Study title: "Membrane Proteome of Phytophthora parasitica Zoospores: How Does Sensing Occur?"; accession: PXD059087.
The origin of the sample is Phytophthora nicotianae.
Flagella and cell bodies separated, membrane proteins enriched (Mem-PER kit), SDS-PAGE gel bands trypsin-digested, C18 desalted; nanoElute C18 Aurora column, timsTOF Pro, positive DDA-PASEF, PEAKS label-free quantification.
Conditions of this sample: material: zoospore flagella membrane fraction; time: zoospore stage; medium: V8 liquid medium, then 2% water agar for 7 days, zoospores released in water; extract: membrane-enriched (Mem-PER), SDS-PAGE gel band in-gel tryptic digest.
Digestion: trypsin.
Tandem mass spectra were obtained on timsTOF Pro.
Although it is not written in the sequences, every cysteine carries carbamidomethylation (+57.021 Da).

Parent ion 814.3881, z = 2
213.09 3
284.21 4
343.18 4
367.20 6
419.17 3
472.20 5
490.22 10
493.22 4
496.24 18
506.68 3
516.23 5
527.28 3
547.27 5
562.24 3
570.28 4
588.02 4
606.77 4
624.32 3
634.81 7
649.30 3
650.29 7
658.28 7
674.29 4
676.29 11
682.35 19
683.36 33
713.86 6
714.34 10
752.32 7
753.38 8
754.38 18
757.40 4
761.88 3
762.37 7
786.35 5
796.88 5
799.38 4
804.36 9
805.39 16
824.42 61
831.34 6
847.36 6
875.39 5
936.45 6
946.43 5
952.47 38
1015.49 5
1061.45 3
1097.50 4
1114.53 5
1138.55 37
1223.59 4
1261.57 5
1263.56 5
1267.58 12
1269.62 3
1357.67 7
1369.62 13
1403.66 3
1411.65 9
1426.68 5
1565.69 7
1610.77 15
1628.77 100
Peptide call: TTSAEWQAASVEYGK 0.99
Modified residues: none | Chemical formula: C71H106N18O26 | Bonds covered: 8 of 14 | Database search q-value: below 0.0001 | Protein: Uncharacterized protein (AM587_10013894, W2LLH2) | Location: 50-64 | Protein's organism: Phytophthora nicotianae
What each peak is: {"y3": 367.20, "y4": 496.24, "y6": 682.35, "y7": 753.38, "y8": 824.42, "y9": 952.47, "y10": 1138.55, "y11": 1267.58, "b5": 490.22, "b6": 676.29, "b7": 804.36, "b8": 875.39, "b9": 946.43, "b12": 1261.57, "b5-H2O": 472.20, "b6-H2O": 658.28, "b7-H2O": 786.35, "b11-H2O": 1114.53, "precursor-H2O 2+": 805.39}